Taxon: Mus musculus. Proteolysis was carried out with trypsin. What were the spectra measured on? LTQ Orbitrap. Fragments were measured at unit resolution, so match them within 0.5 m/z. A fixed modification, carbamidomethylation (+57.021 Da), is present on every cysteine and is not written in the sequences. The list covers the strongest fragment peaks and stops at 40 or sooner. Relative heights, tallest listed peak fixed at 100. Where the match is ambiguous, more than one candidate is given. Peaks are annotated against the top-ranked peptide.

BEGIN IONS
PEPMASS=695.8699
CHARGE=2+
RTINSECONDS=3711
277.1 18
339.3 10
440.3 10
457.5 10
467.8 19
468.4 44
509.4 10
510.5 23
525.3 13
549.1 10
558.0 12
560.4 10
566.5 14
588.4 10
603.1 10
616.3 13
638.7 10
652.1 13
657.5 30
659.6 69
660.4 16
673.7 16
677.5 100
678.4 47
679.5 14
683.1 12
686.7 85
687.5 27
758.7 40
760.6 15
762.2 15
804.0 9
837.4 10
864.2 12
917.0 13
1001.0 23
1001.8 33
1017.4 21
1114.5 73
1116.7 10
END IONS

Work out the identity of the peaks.
y4+ 510.5, y9++ 558.0, y5+ 657.5, precursor-H2O++ 686.7, y6+ 758.7, y8+ 1001.8, y9+ 1114.5

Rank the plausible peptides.
LYLNETFSELR[Label:13C(6)] - 0.99

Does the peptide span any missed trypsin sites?
Missed cleavages: none.

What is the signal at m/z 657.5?
That's y5+ at m/z 657.5, in other words the last 5 residues (FSELR), charge 1+.

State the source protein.
Multifunctional protein CAD (Cad, B2RQC6), residues 1557 to 1567.

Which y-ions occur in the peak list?
y4, y5, y6, y8 and y9.